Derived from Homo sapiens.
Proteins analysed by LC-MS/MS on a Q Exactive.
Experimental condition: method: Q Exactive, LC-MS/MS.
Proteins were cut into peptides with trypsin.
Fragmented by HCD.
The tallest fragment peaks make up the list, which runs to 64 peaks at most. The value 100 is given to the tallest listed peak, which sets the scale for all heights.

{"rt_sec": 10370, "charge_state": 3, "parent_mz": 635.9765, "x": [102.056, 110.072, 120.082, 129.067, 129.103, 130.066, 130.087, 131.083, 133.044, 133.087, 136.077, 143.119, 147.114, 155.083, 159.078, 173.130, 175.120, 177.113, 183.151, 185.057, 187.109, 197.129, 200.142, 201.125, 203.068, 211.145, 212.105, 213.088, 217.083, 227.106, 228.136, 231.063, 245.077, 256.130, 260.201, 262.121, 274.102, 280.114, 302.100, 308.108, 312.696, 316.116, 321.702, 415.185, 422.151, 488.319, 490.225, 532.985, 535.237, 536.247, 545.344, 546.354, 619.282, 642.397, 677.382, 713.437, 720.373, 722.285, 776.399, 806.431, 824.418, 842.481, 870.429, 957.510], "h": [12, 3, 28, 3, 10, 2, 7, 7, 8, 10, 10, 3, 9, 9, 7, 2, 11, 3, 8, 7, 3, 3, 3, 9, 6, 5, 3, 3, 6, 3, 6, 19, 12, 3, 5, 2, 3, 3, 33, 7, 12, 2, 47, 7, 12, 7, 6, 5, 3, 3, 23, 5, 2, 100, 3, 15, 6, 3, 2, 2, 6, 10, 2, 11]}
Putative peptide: DDALC[+57.0215]FNIDEAPGTVLR
Conf.: high
Next best: none found
Mods: carbamidomethylation on C5 | Calculated mass: 1904.8938 Da | Precursor mass error: +7.3 ppm | Backbone bonds with an ion: 11 of 16 | Organism: Homo sapiens | Measured neutral mass: 1904.908 Da | Residues whose order the peaks leave open: C5-F6, N7-I8, T14-L16
Labelled peaks: 102.056 (imm E), 120.082 (imm F), 131.083 (GT-CO internal), 133.044 (imm C(cam)), 155.083 (PG internal), 159.078 (GT internal), 173.130 (TV-CO internal), 175.120 (y1+), 200.142 (NI-CO internal), 201.125 (TV internal), 203.068 (a2+), 217.083 (DE-CO internal), 228.136 (NI internal), 231.063 (b2+), 245.077 (DE internal), 256.130 (PGT internal), 262.121 (FN internal), 274.102 (a3+), 280.114 (C[+57.0215]F-CO internal), 302.100 (b3+), 308.108 (C[+57.0215]F internal), 312.696 (y6-H2O++), 316.116 (DEA internal), 321.702 (y6++), 415.185 (b4+), 422.151 (C[+57.0215]FN internal), 488.319 (y4+), 535.237 (LC[+57.0215]FN internal), 545.344 (y5+), 642.397 (y6+), 713.437 (y7+), 722.285 (b6+), 842.481 (y8+), 957.510 (y9+)